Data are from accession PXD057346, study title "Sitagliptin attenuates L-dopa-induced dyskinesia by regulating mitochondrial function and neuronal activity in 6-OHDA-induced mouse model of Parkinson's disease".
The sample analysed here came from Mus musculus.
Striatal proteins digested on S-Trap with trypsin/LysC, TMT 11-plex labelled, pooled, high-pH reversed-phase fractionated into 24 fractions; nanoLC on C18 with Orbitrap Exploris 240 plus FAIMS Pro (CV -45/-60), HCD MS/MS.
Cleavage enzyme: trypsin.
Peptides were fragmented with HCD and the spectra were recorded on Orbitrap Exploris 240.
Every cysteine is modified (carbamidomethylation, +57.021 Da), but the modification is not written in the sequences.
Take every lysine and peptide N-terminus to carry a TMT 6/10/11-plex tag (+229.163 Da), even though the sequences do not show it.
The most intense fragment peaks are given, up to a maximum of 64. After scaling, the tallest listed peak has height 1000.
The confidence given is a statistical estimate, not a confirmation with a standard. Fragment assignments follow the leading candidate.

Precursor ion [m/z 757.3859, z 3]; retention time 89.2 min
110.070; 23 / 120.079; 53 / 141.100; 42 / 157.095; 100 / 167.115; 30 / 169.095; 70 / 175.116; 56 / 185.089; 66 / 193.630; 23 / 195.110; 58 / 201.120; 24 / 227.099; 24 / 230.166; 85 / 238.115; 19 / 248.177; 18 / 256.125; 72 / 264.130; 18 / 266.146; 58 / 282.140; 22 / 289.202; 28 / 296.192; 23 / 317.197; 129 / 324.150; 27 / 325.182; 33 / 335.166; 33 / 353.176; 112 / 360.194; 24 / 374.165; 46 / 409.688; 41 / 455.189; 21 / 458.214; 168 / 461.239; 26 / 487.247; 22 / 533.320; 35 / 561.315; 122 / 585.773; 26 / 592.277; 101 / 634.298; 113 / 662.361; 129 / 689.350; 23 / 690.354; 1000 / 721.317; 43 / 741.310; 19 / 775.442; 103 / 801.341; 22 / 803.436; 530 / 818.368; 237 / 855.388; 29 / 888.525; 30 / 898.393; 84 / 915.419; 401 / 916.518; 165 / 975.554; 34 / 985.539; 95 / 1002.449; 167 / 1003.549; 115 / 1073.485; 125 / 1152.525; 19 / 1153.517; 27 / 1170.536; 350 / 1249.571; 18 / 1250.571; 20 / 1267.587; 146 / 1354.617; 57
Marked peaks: 120.079 is immonium F, 141.100 is internal-PA-CO, 157.095 is internal-SP-CO, 167.115 is internal-PP-CO, 169.095 is internal-PA, 175.116 is y(1), 185.089 is internal-SP, 195.110 is internal-PP, 201.120 is internal-IS, 227.099 is internal-PE, 230.166 is intact tag, 238.115 is internal-PAS-H2O, 256.125 is internal-PAS, 264.130 is internal-SPP-H2O, 266.146 is internal-PPA, 282.140 is internal-SPP, 289.202 is a(1), 317.197 is b(1), 324.150 is internal-PPE, 353.176 is internal-SPPA, 360.194 is y(3), 374.165 is internal-PFE, 409.688 is y(7)(2+), 455.189 is internal-PPEM, 458.214 is y(8)(2+), 461.239 is y(4), 487.247 is internal-PFEI, 533.320 is a(3), 561.315 is b(3), 585.773 is y(11)(2+), 592.277 is y(5), 634.298 is y(12)(2+), 662.361 is a(4), 690.354 is b(4), 721.317 is y(6), 775.442 is a(5), 801.341 is y(7)-NH3, 803.436 is b(5), 818.368 is y(7), 888.525 is a(6), 898.393 is y(8)-NH3, 915.419 is y(8), 916.518 is b(6), 975.554 is a(7), 985.539 is b(7)-H2O, 1002.449 is y(9), 1003.549 is b(7), 1073.485 is y(10), 1152.525 is y(11)-H2O, 1153.517 is y(11)-NH3, 1170.536 is y(11), 1249.571 is y(12)-H2O, 1250.571 is y(12)-NH3, 1267.587 is y(12), 1354.617 is y(13)
Likeliest peptide: SPFEIISPPASPPEMTGQR
Estimated confidence: almost certain, 99%
Modifications: only the fixed ones
Mass error: -11.3 ppm
Share of listed intensity explained: 96%
Bond coverage: 16 of 18
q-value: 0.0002
Protein's organism: Mus musculus
Precursor neutral mass: 2269.136 Da
Order not shown by the fragments: P2-F3, G17-Q18